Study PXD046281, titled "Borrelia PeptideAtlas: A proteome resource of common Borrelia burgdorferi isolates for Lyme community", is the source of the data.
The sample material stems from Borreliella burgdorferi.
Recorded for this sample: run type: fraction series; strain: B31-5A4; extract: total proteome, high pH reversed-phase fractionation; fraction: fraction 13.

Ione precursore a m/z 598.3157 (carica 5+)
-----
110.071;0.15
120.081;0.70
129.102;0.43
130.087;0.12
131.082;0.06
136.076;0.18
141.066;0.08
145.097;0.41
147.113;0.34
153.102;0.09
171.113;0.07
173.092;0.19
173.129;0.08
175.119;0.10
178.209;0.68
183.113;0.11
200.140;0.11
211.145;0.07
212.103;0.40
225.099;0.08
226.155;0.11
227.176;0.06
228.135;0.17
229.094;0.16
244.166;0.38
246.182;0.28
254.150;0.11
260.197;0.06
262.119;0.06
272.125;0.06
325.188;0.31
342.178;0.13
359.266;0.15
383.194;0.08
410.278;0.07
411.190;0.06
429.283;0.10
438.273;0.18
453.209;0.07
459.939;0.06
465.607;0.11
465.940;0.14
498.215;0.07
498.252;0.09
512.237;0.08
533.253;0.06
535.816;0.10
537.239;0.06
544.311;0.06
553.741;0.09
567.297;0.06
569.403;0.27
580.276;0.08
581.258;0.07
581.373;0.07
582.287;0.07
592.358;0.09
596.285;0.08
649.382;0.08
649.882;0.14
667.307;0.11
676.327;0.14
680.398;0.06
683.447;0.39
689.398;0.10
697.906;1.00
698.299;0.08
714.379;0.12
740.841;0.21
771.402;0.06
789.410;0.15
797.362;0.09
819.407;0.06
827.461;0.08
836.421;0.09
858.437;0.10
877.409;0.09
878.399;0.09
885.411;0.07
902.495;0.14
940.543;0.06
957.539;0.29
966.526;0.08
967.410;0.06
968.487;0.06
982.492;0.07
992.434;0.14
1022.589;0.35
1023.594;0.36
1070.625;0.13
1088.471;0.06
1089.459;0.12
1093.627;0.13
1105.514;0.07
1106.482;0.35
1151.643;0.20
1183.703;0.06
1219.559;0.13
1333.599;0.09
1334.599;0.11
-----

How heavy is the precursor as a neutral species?
2986.542 Da, where the mass equals 5 times (m/z − 1.00728).

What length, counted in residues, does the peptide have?
26 amino acid residues.

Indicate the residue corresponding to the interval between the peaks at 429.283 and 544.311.
gap=115.028; residue=aspartate (D); residue mass=115.027

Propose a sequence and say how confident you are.
[+42.0106]-N[+0.9840]IKEYDWGGINFIPNLLGDKIDGKPK (99%)

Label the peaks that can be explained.
ion	m/z
y(1)	147.113
y(2)	244.166
y(4)	429.283
y(5)	544.311
y(9)	957.539
y(10)	1070.625
y(10)(2+)	535.816
y(11)	1183.703
y(11)(2+)	592.358
y(12)(2+)	649.382
y(13)(2+)	697.906
y(13)(3+)	465.607
b(7)	992.434
b(9)	1106.482
b(9)(2+)	553.741
b(10)	1219.559
b(11)	1333.599
b(11)(2+)	667.307
b(12)(2+)	740.841
y(1)-18	129.102
y(1)-17	130.087
y(2)-18	226.155
y(13)-17(2+)	689.398
b(9)-18	1088.471
b(9)-17	1089.459
internal GGI	228.135
internal IPN	325.188
internal GGIN	342.178
internal IPNL	438.273
imm(F)	120.081
imm(Y)	136.076
y(13)(3+) iso1	465.940
b(11) iso1	1334.599

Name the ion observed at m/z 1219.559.
Identity of m/z 1219.559: b(10) - the first 10 residues (NIKEYDWGGI), charge 1+.

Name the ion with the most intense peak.
What appears at m/z 697.906 is y(13)(2+), namely the last 13 residues (PNLLGDKIDGKPK), charge 2+.

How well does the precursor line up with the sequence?
Computed m/z 598.3161, giving -0.6 ppm error.

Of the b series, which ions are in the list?
b7, b9, b10, b11 and b12.